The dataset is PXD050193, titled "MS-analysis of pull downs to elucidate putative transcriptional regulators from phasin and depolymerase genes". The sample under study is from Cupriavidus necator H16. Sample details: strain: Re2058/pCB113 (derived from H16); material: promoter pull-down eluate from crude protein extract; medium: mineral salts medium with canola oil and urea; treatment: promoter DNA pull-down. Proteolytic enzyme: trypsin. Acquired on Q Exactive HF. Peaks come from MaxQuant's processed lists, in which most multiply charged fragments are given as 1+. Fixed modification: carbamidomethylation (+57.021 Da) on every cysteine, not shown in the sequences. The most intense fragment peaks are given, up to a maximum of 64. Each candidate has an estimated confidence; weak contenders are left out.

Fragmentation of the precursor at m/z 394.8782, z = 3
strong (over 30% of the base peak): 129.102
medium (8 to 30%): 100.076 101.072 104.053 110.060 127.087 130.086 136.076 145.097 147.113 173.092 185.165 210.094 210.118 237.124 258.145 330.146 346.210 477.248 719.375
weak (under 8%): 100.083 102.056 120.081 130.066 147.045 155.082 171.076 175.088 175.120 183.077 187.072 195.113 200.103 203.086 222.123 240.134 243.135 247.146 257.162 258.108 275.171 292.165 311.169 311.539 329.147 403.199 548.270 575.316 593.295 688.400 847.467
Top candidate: ATYKELMAQK [firm]
Modified residues: none
Molecular formula: C52H87N13O16S
Monoisotopic mass: 1181.6114 Da
Precursor error: +1.1 ppm
Explained intensity: 58%
Stretches of unproven order: A1-T2
Interpreted peaks:
- imm(Q), 101.072
- imm(E), 102.056
- imm(M), 104.053
- y1-18, 129.102
- y1-17, 130.086
- imm(Y), 136.076
- a2, 145.097
- y1, 147.113
- b2-18, 155.082
- b2, 173.092
- y2-18, 257.162
- y2-17, 258.145
- y2, 275.171
- y3, 346.210
- y4, 477.248
- b5, 593.295
- y6, 719.375
- y7, 847.467